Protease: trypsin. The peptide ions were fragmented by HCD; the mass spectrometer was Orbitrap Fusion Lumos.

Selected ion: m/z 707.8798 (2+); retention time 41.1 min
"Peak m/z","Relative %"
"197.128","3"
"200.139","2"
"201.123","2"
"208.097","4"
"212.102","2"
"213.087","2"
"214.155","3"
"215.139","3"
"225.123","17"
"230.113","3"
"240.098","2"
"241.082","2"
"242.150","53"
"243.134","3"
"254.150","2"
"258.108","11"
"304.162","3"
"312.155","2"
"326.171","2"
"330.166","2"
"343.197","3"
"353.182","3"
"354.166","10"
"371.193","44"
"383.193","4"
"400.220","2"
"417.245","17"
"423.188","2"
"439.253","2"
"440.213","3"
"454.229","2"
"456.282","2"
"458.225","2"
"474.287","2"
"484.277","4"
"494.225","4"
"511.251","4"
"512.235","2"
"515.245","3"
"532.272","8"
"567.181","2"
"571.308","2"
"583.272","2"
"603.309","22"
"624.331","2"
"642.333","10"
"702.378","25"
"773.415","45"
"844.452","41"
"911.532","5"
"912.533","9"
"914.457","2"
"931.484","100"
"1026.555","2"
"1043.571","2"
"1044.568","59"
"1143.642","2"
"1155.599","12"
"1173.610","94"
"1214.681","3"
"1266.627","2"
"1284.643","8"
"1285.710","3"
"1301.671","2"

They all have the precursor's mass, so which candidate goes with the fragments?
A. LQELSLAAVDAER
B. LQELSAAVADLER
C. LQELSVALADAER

Pick B, LQELSAAVADLER. Matched b and y ions per candidate: 10 for A, 15 for B and 10 for C.

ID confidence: 0.99
Peaks accounted for: 931.484 is y(9); 1173.610 is y(11); 1044.568 is y(10); 242.150 is b(2); 773.415 is y(7); 371.193 is b(3); 844.452 is y(8); 702.378 is y(6); 603.309 is y(5); 417.245 is y(3); 225.123 is b(2)-NH3; 1155.599 is y(11)-H2O; 258.108 is int QE; 354.166 is b(3)-NH3; 532.272 is y(4); 1284.643 is y(12)-NH3; 484.277 is b(4); 353.182 is b(3)-H2O; 304.162 is y(2); 214.155 is a(2); 343.197 is a(3); 243.134 is int EL; 230.113 is int SAA; 215.139 is int EL-CO; 515.245 is y(4)-NH3; 400.220 is y(3)-NH3; 1301.671 is y(12); 456.282 is a(4); 458.225 is int QELS; 624.331 is b(6)-H2O; 571.308 is b(5); 240.098 is int QE-H2O; 330.166 is int ELS; 312.155 is int ELS-H2O; 201.123 is int LS; 1026.555 is y(10)-H2O; 914.457 is y(9)-NH3; 212.102 is int SAA-H2O